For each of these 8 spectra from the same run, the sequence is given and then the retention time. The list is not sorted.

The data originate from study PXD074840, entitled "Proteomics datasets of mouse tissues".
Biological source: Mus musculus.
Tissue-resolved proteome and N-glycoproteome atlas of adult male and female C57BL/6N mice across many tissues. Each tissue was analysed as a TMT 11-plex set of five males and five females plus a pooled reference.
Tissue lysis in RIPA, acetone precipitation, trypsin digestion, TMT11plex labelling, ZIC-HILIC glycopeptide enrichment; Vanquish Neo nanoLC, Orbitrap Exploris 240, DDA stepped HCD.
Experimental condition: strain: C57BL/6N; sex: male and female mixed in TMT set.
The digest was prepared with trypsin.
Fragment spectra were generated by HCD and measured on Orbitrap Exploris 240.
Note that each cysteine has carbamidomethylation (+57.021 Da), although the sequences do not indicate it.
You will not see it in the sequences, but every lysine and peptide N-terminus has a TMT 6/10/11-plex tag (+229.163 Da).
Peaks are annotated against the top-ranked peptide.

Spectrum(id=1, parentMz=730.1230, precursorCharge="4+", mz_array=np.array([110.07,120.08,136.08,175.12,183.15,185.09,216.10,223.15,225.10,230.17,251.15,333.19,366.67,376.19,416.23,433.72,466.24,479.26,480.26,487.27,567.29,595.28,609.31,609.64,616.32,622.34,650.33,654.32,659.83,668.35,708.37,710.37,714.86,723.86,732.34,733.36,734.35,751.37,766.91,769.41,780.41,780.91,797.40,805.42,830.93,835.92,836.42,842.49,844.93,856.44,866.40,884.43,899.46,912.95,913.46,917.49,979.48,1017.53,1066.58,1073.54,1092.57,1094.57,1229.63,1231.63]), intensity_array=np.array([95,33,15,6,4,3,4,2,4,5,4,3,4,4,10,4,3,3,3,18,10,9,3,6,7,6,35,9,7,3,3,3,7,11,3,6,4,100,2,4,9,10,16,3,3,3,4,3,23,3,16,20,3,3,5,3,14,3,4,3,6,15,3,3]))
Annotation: 175.12 is y1 | 333.19 is y3 | 480.26 is y4 | 567.29 is y5 | 654.32 is y6 | 751.37 is y7 | 376.19 is y7(2+) | 866.40 is y8 | 979.48 is y9 | 1092.57 is y10 | 1229.63 is y11 | 416.23 is b2 | 487.27 is b3 | 650.33 is b4 | 797.40 is b5 | 884.43 is b6 | 1094.57 is b8 | 1231.63 is b9 | 616.32 is b9(2+) | 659.83 is b10(2+) | 723.86 is b11(2+) | 780.41 is b12(2+) | 844.93 is b13(2+) | 913.46 is b14(2+) | 609.31 is b14(3+) | 733.36 is y7-H2O | 734.35 is y7-NH3 | 714.86 is b11-H2O(2+) | 835.92 is b13-H2O(2+) | 622.34 is a4 | 769.41 is a5 | 856.44 is a6 | 1066.58 is a8 | 185.09 is internal SP | 216.10 is internal SQ | 223.15 is internal IH-CO | 225.10 is internal HS | 251.15 is internal IH | 466.24 is internal IHSQ | 479.26 is internal HLLD | 110.07 is imm. H | 120.08 is imm. F | 136.08 is imm. Y | 230.17 is tag ion | 609.64 is b14(3+) 13C | 780.91 is b12(2+) 13C | 836.42 is b13-H2O(2+) 13C
Putative peptide: ADAYFSPIHSQLEHLLDPSSFTGR (near certain)
Retention time: 73.3 min

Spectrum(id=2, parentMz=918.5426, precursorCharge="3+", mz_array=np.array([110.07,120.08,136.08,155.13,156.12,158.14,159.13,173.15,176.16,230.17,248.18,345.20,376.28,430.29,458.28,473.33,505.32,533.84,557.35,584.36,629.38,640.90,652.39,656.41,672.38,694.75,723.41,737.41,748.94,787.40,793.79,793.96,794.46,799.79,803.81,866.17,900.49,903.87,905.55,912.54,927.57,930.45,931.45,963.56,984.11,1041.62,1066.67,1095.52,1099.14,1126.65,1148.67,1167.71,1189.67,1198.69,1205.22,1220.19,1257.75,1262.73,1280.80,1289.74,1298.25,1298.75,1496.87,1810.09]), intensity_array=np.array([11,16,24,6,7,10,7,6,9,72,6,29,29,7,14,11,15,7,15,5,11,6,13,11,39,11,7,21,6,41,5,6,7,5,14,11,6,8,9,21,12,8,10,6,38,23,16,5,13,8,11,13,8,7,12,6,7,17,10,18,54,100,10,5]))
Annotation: 376.28 is y1 | 505.32 is y2 | 652.39 is y3 | 1066.67 is y5 | 533.84 is y5(2+) | 1167.71 is y6 | 584.36 is y6(2+) | 1280.80 is y7 | 640.90 is y7(2+) | 1496.87 is y9 | 748.94 is y9(2+) | 927.57 is y10(2+) | 984.11 is y11(2+) | 1041.62 is y12(2+) | 1099.14 is y13(2+) | 1148.67 is y14(2+) | 1205.22 is y15(2+) | 803.81 is y15(3+) | 345.20 is b1 | 458.28 is b2 | 557.35 is b3 | 672.38 is b4 | 787.40 is b5 | 900.49 is b6 | 1257.75 is b7 | 629.38 is b7(2+) | 737.41 is b9(2+) | 793.96 is b10(2+) | 1189.67 is b15(2+) | 430.29 is a2 | 912.54 is precursor-H2O(3+) | 120.08 is imm. F | 230.17 is tag ion | 794.46 is b10(2+) 13C
Putative peptide: DLVDDLKSELTGKFEK (near certain)
Retention time: 76.4 min

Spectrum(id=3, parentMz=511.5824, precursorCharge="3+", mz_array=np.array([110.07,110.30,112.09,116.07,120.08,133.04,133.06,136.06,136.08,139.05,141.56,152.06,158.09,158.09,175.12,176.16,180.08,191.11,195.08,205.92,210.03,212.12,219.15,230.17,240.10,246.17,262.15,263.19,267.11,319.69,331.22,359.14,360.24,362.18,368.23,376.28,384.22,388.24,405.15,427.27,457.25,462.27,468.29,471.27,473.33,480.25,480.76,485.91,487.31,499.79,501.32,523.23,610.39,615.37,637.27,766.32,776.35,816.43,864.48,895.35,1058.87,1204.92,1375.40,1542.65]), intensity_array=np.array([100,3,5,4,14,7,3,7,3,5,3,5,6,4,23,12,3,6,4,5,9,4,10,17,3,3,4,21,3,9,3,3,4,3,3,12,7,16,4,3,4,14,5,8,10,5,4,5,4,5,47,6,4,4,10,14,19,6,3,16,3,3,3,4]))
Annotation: 175.12 is y1 | 262.15 is y2 | 523.23 is y4 | 637.27 is y5 | 766.32 is y6 | 895.35 is y7 | 388.24 is b2 | 501.32 is b3 | 319.69 is b4(2+) | 384.22 is b5(2+) | 158.09 is y1-NH3 | 405.15 is y3-NH3 | 360.24 is a2 | 473.33 is a3 | 267.11 is internal HE | 110.07 is imm. H | 112.09 is imm. R-NH3 | 133.04 is imm. C(cam) | 230.17 is tag ion
Putative peptide: GTLHEENTCSR (near certain)
Retention time: 14.9 min

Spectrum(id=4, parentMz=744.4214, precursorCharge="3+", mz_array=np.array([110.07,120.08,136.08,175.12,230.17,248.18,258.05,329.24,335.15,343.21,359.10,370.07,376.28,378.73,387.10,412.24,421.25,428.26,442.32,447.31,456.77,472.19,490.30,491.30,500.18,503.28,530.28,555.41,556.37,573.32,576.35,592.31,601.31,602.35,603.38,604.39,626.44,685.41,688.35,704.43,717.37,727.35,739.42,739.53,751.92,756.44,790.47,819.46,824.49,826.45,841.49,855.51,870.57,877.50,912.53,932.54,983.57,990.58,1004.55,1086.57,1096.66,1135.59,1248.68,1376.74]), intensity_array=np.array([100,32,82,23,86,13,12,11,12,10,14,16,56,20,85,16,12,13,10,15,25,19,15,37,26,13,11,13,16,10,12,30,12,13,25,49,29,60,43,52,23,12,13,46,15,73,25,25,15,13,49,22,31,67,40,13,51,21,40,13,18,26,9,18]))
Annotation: 175.12 is y1 | 490.30 is y4 | 603.38 is y5 | 704.43 is y6 | 841.49 is y7 | 421.25 is y7(2+) | 1004.55 is y8 | 1135.59 is y9 | 1248.68 is y10 | 1376.74 is y12 | 329.24 is b1 | 442.32 is b2 | 556.37 is b3 | 685.41 is b4 | 756.44 is b5 | 855.51 is b6 | 912.53 is b7 | 983.57 is b8 | 1096.66 is b9 | 412.24 is y7-H2O(2+) | 739.42 is b5-NH3 | 110.07 is imm. H | 136.08 is imm. Y | 230.17 is tag ion
Putative peptide: VLNEAVGALMYHTITLTR (near certain)
Retention time: 78.9 min

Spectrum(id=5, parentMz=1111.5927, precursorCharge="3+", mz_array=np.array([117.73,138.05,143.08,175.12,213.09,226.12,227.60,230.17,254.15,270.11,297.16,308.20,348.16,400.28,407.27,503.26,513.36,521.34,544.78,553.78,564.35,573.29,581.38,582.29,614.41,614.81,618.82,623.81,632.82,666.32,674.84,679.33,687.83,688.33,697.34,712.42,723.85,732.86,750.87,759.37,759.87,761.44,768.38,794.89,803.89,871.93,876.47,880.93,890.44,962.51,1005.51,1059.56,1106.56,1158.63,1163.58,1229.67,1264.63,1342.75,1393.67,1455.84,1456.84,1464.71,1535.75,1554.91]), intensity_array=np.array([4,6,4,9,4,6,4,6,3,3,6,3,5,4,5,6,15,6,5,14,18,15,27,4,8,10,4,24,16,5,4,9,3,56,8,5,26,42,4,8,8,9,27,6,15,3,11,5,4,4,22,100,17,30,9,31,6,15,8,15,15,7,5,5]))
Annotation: 175.12 is y1 | 581.38 is y5 | 712.42 is y6 | 962.51 is y8 | 1059.56 is y9 | 1158.63 is y10 | 1229.67 is y11 | 1342.75 is y12 | 1455.84 is y13 | 1554.91 is y14 | 400.28 is b2 | 513.36 is b3 | 614.41 is b4 | 761.44 is b5 | 876.47 is b6 | 1005.51 is b7 | 1106.56 is b8 | 1163.58 is b9 | 1264.63 is b10 | 1393.67 is b11 | 1464.71 is b12 | 1535.75 is b13 | 564.35 is y5-NH3 | 143.08 is internal AA | 308.20 is internal PPI | 348.16 is internal PYS | 407.27 is internal PPIV | 230.17 is tag ion | 1456.84 is y13 13C
Putative peptide: AVLTM[Oxidation]DETGTEAAAATVLLAVPYSMPPIVR (near certain)
Retention time: 85.5 min

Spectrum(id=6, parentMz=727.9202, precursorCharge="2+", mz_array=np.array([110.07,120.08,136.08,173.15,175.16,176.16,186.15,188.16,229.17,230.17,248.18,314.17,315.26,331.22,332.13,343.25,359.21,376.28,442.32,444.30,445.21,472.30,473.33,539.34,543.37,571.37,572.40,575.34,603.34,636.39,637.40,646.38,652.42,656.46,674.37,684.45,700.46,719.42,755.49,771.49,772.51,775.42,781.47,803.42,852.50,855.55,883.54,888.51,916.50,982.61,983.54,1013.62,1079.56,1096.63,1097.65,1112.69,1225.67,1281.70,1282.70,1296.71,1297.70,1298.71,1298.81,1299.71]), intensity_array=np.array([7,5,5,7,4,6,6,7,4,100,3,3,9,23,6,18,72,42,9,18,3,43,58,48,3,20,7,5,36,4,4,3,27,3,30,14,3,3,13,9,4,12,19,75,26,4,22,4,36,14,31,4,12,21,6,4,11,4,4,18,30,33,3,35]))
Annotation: 376.28 is y1 | 539.34 is y2 | 652.42 is y3 | 781.47 is y4 | 852.50 is y5 | 983.54 is y6 | 1096.63 is y7 | 359.21 is b1 | 472.30 is b2 | 603.34 is b3 | 674.37 is b4 | 803.42 is b5 | 916.50 is b6 | 1079.56 is b7 | 331.22 is a1 | 444.30 is a2 | 575.34 is a3 | 646.38 is a4 | 775.42 is a5 | 888.51 is a6 | 314.17 is internal AEI | 332.13 is internal MAE | 445.21 is internal IMAE | 136.08 is imm. Y | 230.17 is tag ion
Putative peptide: EIMAEIYK (near certain)
Further peaks fit a co-eluting peptide: LVEIAQVPK [z=2] - 442.32 is b2 | 473.33 is y2 | 571.37 is b3 | 572.40 is y3 | 684.45 is b4 | 700.46 is y4 | 755.49 is b5 | 771.49 is y5 | 883.54 is b6 | 982.61 is b7 | 1013.62 is y7 | 1112.69 is y8
Retention time: 53.7 min

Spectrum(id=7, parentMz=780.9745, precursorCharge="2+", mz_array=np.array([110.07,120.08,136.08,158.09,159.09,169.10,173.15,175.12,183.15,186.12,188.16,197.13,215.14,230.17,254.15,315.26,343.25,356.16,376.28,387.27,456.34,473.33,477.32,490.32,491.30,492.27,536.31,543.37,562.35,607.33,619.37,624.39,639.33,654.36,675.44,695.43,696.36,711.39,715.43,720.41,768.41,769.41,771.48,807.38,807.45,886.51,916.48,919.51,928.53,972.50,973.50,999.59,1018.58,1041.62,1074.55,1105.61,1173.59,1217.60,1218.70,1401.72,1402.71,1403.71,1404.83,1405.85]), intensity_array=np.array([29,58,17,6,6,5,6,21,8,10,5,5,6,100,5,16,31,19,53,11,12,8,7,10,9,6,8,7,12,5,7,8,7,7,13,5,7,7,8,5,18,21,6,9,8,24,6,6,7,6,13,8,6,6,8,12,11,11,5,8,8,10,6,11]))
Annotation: 376.28 is y1 | 562.35 is y2 | 675.44 is y3 | 919.51 is y5 | 1018.58 is y6 | 1105.61 is y7 | 1218.70 is y8 | 343.25 is b1 | 456.34 is b2 | 543.37 is b3 | 771.48 is b5 | 886.51 is b6 | 999.59 is b7 | 315.26 is a1 | 159.09 is imm. W | 230.17 is tag ion
Putative peptide: LISVEDLWK (near certain)
Retention time: 73.2 min

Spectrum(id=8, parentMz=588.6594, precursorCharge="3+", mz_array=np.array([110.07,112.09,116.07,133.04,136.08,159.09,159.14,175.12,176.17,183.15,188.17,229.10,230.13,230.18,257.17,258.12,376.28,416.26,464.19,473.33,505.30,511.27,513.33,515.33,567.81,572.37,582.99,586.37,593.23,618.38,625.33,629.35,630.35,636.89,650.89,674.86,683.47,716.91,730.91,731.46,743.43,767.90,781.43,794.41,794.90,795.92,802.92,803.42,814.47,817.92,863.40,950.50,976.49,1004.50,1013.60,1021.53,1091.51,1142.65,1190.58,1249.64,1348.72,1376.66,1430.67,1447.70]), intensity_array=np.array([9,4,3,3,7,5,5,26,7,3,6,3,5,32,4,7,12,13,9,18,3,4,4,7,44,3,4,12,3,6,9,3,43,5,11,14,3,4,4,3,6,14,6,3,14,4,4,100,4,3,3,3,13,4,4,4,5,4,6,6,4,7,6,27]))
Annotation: 175.12 is y1 | 464.19 is y3 | 593.23 is y4 | 950.50 is y5 | 1021.53 is y6 | 511.27 is y6(2+) | 567.81 is y7(2+) | 1249.64 is y8 | 625.33 is y8(2+) | 1348.72 is y9 | 674.86 is y9(2+) | 416.26 is b1 | 515.33 is b2 | 630.35 is b3 | 743.43 is b4 | 814.47 is b5 | 586.37 is b6(2+) | 650.89 is b7(2+) | 730.91 is b8(2+) | 1004.50 is y6-NH3 | 582.99 is precursor-NH3(3+) | 112.09 is imm. R-NH3 | 133.04 is imm. C(cam) | 159.09 is imm. W
Putative peptide: WVDIAKECER (very likely)
Retention time: 45.6 min